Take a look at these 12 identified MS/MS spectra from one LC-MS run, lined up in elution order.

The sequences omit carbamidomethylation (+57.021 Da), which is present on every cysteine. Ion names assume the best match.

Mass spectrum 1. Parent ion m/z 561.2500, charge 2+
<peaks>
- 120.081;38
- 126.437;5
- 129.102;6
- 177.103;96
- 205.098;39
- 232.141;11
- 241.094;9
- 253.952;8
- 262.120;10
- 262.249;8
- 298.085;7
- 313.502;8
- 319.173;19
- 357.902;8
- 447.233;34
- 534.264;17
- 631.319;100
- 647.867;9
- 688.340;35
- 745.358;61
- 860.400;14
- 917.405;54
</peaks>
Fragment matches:
120.081 → immonium F
177.103 → a2
205.098 → b2
232.141 → y2
262.120 → b3
319.173 → y3
447.233 → y5
534.264 → y6
631.319 → y7
688.340 → y8
745.358 → y9
917.405 → y11
Proposed peptide: GFGDGGPSGASGR
Reliability: very likely, 90%
Modified residues: none
Chemical formula: C45H68N16O18
Error: -3.8 ppm
Backbone bonds with an ion: 9 of 12
Residues the ladder does not order: G1-F2, G9-A10, G12-R13

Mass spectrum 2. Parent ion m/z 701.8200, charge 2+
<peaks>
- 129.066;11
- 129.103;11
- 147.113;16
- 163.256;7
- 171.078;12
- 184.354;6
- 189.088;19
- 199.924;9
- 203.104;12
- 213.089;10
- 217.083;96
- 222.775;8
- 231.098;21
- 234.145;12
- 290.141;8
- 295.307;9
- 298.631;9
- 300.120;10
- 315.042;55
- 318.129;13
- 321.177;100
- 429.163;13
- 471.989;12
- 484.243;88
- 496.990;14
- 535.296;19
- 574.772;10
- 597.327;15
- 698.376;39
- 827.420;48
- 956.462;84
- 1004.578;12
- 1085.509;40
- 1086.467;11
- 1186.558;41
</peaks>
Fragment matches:
129.103 → y1-H2O
147.113 → y1
189.088 → a2
203.104 → int. TE-CO
213.089 → int. TE-H2O
217.083 → b2
231.098 → int. TE
234.145 → y2
290.141 → a3
300.120 → b3-H2O
318.129 → b3
321.177 → y3
429.163 → b4-H2O
484.243 → y4
597.327 → y5
698.376 → y6
827.420 → y7
956.462 → y8
1085.509 → y9
1186.558 → y10
Proposed peptide: TDTEEETLYSSK
Reliability: very likely, 90%
Modified residues: none
Chemical formula: C58H91N13O27
Error: +7.6 ppm
Backbone bonds with an ion: 10 of 11
Residues the ladder does not order: T1-D2

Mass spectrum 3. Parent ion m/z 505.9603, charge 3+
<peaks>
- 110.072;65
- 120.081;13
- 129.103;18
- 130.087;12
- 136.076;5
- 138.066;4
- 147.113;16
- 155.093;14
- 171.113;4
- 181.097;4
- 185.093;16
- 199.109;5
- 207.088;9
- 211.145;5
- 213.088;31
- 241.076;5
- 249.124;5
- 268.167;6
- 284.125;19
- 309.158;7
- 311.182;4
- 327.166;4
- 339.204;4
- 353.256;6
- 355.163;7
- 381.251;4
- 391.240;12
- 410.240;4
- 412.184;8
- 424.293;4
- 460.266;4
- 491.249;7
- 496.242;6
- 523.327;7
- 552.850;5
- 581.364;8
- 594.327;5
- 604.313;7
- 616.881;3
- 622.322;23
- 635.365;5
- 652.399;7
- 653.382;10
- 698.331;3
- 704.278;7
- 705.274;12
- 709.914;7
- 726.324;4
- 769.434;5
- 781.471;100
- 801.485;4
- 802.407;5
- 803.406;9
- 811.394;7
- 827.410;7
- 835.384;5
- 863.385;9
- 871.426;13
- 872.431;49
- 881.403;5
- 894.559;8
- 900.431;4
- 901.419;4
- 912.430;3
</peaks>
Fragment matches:
129.103 → y1-H2O
130.087 → y1-NH3
147.113 → y1
185.093 → a2
211.145 → int. PL
213.088 → b2
268.167 → int. GPL
284.125 → b3
311.182 → int. PGR
327.166 → a4
339.204 → int. AGPL
355.163 → b4
381.251 → int. GPLL
391.240 → y7(2+)
412.184 → b5
552.850 → y10(2+)
581.364 → y11(2+)
594.327 → a7
604.313 → b7-H2O
616.881 → y12(2+)
622.322 → b7
635.365 → int. PGRPQV
652.399 → y13(2+)
709.914 → y14(2+)
781.471 → y7
894.559 → y8
Proposed peptide: PDAAGPLLPGRPQVK
Reliability: near certain, 99%
Modified residues: none
Chemical formula: C68H114N20O19
Error: +1.4 ppm
Backbone bonds with an ion: 8 of 14
Residues the ladder does not order: P6-L7, P9-V14

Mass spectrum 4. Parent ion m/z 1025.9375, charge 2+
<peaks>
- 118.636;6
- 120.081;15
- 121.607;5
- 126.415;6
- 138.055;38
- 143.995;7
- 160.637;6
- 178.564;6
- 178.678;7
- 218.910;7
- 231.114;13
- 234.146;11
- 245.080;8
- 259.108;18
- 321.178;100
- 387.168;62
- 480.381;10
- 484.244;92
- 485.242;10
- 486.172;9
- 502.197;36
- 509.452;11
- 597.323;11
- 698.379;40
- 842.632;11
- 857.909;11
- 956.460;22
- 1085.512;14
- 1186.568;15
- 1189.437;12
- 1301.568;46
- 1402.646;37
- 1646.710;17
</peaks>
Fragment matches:
120.081 → immonium F
234.146 → y2
245.080 → int. DE
259.108 → b2-H2O
321.178 → y3
387.168 → b3-H2O
484.244 → y4
502.197 → b4-H2O
597.323 → y5
698.379 → y6
956.460 → y8
1085.512 → y9
1186.568 → y10
1301.568 → y11
1402.646 → y12
1646.710 → y14
Proposed peptide: EFQDETDTEEETLYSSK
Reliability: near certain, 99%
Modified residues: none
Chemical formula: C86H127N19O39
Error: +3.2 ppm
Backbone bonds with an ion: 11 of 16
Residues the ladder does not order: E1-Q3, D4-E5, S16-K17

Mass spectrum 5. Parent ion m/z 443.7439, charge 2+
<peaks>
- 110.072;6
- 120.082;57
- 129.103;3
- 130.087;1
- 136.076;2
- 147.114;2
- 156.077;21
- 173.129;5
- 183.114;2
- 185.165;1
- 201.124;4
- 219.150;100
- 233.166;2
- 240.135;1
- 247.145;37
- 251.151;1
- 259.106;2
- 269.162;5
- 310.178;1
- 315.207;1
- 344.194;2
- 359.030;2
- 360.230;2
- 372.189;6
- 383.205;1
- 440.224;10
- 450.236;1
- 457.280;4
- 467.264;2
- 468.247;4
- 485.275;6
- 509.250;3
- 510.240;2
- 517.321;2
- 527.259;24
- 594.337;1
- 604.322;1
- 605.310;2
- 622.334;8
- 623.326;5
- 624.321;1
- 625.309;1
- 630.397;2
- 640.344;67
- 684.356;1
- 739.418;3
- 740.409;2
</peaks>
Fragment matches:
110.072 → immonium H
120.082 → immonium F
156.077 → y1
173.129 → int. LS-CO
183.114 → int. LS-H2O
201.124 → int. LS
219.150 → a2
247.145 → b2
251.151 → y2-H2O
259.106 → int. SGN
269.162 → y2
360.230 → b3
372.189 → int. LSGN
383.205 → y3
440.224 → y4
509.250 → y5-H2O
527.259 → y5
622.334 → y6-H2O
640.344 → y6
739.418 → y7
Proposed peptide: FVLSGNLH
Reliability: near certain, 99%
Modified residues: none
Chemical formula: C41H63N11O11
Error: +2.7 ppm
Backbone bonds with an ion: 7 of 7
Residues the ladder does not order: none

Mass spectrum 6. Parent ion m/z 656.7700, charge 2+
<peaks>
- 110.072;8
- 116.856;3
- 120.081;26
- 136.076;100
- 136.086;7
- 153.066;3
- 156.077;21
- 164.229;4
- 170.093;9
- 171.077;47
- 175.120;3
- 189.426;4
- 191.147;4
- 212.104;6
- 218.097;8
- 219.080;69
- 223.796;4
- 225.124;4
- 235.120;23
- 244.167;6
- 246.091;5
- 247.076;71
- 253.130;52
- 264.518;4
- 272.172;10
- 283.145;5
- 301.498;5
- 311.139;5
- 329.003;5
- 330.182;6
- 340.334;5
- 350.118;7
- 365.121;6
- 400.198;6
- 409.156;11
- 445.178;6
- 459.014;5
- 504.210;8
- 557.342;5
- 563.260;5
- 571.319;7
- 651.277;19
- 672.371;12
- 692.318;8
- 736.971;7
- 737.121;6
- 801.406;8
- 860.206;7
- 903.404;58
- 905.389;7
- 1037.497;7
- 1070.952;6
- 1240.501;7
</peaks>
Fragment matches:
110.072 → immonium H
120.081 → immonium F
136.076 → immonium Y
156.077 → y1
212.104 → int. PN
219.080 → a2
235.120 → y2-H2O
247.076 → b2
253.130 → y2
283.145 → int. YF-CO
311.139 → int. YF
400.198 → y3
504.210 → int. YPNE
563.260 → y4
651.277 → int. PNEYF
903.404 → y7
Proposed peptide: N(deam)MYPNEYFPH
Reliability: near certain, 98%
Modified residues: deamidation on N1
Chemical formula: C61H77N13O18S
Error: +1.8 ppm
Backbone bonds with an ion: 6 of 9
Residues the ladder does not order: N1-M2, P4-E6

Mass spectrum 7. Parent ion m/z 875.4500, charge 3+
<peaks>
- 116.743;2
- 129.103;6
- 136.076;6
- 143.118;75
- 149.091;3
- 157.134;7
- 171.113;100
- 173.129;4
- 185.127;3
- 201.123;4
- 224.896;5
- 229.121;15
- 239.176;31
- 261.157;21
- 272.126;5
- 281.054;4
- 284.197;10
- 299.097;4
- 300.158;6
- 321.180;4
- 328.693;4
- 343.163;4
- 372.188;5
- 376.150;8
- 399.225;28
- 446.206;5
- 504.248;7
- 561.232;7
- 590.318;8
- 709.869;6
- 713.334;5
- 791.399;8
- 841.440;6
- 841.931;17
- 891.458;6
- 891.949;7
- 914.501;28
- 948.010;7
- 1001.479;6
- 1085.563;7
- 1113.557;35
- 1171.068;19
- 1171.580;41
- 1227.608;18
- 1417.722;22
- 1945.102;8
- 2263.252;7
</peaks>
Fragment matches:
129.103 → y1-H2O
136.076 → immonium Y
143.118 → a2
157.134 → int. AL-CO
171.113 → b2
173.129 → int. VT-CO
185.127 → int. AL
201.123 → int. VT
229.121 → int. LD
261.157 → y2
284.197 → b3
300.158 → int. ALD
343.163 → int. VEN
372.188 → y3-H2O
376.150 → int. PYD
399.225 → b4
504.248 → int. PYDK
590.318 → y5
713.334 → b8-H2O
841.440 → y14(2+)
914.501 → y8
1113.557 → y20(2+)
1171.068 → y21(2+)
1171.580 → y21(2+) M+1
1227.608 → y22(2+)
1417.722 → y12
Proposed peptide: VALDGGSMLVTYPYDKPVQTVENK
Reliability: very likely, 90%
Modified residues: none
Chemical formula: C117H186N28O38S
Error: +3.0 ppm
Backbone bonds with an ion: 8 of 23
Residues the ladder does not order: V1-A2, G5-V10, T11-Y12, P13-K16, P17-Q19, T20-E22, N23-K24

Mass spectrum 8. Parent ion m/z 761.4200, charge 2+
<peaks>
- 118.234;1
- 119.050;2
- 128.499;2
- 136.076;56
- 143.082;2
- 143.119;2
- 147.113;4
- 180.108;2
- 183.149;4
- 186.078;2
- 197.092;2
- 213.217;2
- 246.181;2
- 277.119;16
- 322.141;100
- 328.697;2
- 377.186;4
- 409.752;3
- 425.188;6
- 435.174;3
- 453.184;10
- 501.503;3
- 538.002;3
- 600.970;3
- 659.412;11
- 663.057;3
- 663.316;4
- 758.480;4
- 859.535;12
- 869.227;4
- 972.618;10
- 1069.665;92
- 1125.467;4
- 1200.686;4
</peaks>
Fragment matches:
136.076 → immonium Y
147.113 → y1
246.181 → y2
322.141 → b3
425.188 → a4
435.174 → b4-H2O
453.184 → b4
659.412 → y6
663.316 → b6
758.480 → y7
859.535 → y8
972.618 → y9
1069.665 → y10
1200.686 → y11
Proposed peptide: TGYMPLTVTNVVVK
Reliability: near certain, 99%
Modified residues: none
Chemical formula: C69H116N16O20S
Error: -1.2 ppm
Backbone bonds with an ion: 8 of 13
Residues the ladder does not order: T1-Y3, T9-V12

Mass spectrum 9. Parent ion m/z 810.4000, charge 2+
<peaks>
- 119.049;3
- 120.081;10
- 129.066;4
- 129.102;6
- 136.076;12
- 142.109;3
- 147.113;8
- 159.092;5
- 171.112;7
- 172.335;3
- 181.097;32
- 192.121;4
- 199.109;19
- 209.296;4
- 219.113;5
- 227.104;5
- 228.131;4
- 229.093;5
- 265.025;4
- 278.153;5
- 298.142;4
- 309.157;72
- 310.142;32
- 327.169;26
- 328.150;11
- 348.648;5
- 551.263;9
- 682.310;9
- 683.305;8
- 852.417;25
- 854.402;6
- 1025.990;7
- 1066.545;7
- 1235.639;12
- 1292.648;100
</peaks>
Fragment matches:
129.102 → y1-H2O
147.113 → y1
159.092 → immonium W
171.112 → a2
181.097 → b2-H2O
199.109 → b2
227.104 → int. PE
278.153 → y2
309.157 → b3-H2O
310.142 → b3-NH3
327.169 → b3
328.150 → int. PET
551.263 → y4
682.310 → y5
852.417 → y7
1066.545 → y9
1292.648 → y11
Proposed peptide: PTQPETIAVMSWMK selected as M+1
Reliability: very likely, 90%
Modified residues: none
Chemical formula: C72H115N17O21S2
Backbone bonds with an ion: 8 of 13
Residues the ladder does not order: P1-T2, P4-E5, T6-I7, A8-V9, S11-W12

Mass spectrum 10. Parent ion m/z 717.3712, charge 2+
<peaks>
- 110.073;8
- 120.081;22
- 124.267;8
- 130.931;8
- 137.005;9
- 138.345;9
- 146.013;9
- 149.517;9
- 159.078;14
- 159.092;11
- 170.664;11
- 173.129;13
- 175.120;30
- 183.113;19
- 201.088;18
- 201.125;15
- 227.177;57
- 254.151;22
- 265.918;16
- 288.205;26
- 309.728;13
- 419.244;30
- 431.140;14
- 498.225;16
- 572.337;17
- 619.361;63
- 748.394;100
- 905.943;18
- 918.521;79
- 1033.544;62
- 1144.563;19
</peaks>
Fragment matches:
159.078 → int. SA
173.129 → a2
175.120 → y1
183.113 → b2-H2O
201.088 → int. AE
201.125 → b2
254.151 → b3-H2O
288.205 → y2
419.244 → y3
498.225 → b5-H2O
619.361 → y5
748.394 → y6
918.521 → y8
1033.544 → y9
1144.563 → y10-H2O
Proposed peptide: LSAEN(deam)GLESLMLR
Reliability: near certain, 99%
Modified residues: deamidation on N5
Chemical formula: C60H104N16O22S
Error: +3.3 ppm
Backbone bonds with an ion: 8 of 12
Residues the ladder does not order: L1-S2, A3-E4, G6-L7, S9-L10

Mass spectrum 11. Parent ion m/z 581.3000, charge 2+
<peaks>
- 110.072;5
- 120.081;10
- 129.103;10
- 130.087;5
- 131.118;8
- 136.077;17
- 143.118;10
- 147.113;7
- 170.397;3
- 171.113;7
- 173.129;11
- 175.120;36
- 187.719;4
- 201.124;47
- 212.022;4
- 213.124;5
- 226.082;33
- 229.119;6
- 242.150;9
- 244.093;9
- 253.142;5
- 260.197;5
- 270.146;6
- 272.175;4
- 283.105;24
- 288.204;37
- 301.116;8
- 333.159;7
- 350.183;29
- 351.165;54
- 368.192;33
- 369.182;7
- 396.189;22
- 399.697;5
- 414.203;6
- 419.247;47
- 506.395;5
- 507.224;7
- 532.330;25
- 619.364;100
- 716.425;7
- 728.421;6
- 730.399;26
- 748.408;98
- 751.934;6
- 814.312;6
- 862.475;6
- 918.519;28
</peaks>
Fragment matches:
143.118 → int. GL-CO
171.113 → int. GL
173.129 → int. SL-CO
175.120 → y1
201.124 → int. SL
226.082 → b2-H2O
244.093 → b2
283.105 → b3-H2O
288.204 → y2
301.116 → b3
396.189 → b4-H2O
414.203 → b4
419.247 → y3
532.330 → y4
619.364 → y5
730.399 → y6-H2O
748.408 → y6
918.519 → y8
Proposed peptide: ENGLESLMLR
Reliability: near certain, 99%
Modified residues: none
Chemical formula: C48H84N14O17S
Error: -0.4 ppm
Backbone bonds with an ion: 8 of 9
Residues the ladder does not order: E1-N2

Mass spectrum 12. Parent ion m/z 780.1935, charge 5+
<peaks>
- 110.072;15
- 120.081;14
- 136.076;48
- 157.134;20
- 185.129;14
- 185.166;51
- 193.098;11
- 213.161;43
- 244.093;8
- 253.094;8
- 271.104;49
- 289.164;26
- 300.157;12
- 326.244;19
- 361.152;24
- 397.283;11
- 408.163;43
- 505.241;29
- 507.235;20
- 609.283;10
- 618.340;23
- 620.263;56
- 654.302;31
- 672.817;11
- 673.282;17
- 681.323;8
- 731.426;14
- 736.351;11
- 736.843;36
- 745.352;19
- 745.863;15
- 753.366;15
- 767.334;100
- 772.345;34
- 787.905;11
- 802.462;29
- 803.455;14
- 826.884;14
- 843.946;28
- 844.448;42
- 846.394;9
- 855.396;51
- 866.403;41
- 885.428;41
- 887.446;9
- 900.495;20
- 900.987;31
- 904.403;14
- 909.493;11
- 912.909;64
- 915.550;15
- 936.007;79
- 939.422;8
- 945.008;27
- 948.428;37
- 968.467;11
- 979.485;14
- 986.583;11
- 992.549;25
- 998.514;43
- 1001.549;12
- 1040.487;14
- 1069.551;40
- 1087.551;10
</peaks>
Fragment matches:
110.072 → immonium H
120.081 → immonium F
136.076 → immonium Y
157.134 → int. LA-CO
185.129 → int. LA
185.166 → int. VL-CO
213.161 → int. VL
244.093 → b3
253.094 → y2-H2O
271.104 → y2
300.157 → int. IAD
326.244 → int. VLL
397.283 → int. VLLA
408.163 → y3
507.235 → y4
618.340 → int. PGVHNI
654.302 → y5
673.282 → b6-H2O
681.323 → y11(2+)
736.351 → y12-H2O(2+)
736.843 → y12-NH3(2+)
745.352 → y12(2+)
753.366 → y6
772.345 → b7-H2O
826.884 → y13(2+)
843.946 → b16-H2O(2+)
844.448 → b16-H2O(2+) M+1
846.394 → y14-H2O(2+)
855.396 → y14(2+)
885.428 → b8-H2O
904.403 → y15-NH3(2+)
909.493 → b17(2+)
912.909 → y15(2+)
936.007 → b18-H2O(2+)
939.422 → y16-H2O(2+)
945.008 → b18(2+)
948.428 → y16(2+)
968.467 → y8
992.549 → b19-H2O(2+)
998.514 → b9-H2O
1001.549 → b19(2+)
1040.487 → y18(2+)
1069.551 → y29(3+)
1087.551 → b10
Proposed peptide: EGGYFHVLLAPGVHNIIAIADGYQQQHSQVFVHHD
Reliability: near certain, 99%
Modified residues: none
Chemical formula: C178H258N50O50
Error: +3.3 ppm
Backbone bonds with an ion: 17 of 34
Residues the ladder does not order: E1-G3, Y4-H6, V7-A10, P11-I17, Q25-H27, S28-Q29, H34-D35

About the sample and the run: The origin of the sample is Homo sapiens. MS/MS fragmentation: HCD.